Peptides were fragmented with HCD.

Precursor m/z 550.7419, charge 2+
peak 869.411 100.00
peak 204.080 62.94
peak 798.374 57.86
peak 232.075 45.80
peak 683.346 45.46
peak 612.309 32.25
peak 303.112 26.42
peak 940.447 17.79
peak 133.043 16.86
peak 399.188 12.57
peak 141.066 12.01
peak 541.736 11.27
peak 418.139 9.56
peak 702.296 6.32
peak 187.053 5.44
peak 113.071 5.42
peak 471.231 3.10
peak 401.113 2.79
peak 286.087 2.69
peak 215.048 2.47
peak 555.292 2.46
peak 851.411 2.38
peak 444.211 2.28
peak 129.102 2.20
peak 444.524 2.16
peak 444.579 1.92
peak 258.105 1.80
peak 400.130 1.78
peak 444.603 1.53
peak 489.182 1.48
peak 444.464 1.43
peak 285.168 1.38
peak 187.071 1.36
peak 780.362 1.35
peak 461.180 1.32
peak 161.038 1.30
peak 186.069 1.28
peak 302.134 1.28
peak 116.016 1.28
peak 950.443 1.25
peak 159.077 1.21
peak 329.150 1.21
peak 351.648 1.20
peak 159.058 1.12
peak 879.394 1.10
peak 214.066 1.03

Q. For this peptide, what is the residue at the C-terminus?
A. Residue: glutamate (E).

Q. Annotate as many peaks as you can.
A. 302.134 y3, 399.188 y4, 555.292 y5, 612.309 y6, 683.346 y7, 798.374 y8, 869.411 y9, 940.447 y10, 232.075 b2, 303.112 b3, 418.139 b4, 702.296 b7, 187.071 y2-H2O, 780.362 y8-H2O, 214.066 b2-H2O, 400.130 b4-H2O, 133.043 a1, 204.080 a2, 541.736 p-H2O^2+, 285.168 internal-AGR

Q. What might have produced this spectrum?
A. C[Carbamidomethyl]AADAGRPPGE (high, 99%)

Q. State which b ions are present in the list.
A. b2, b3, b4 and b7.

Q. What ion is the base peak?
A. mz=869.411; ion=y9; description=the last 9 residues (ADAGRPPGE), charge 1+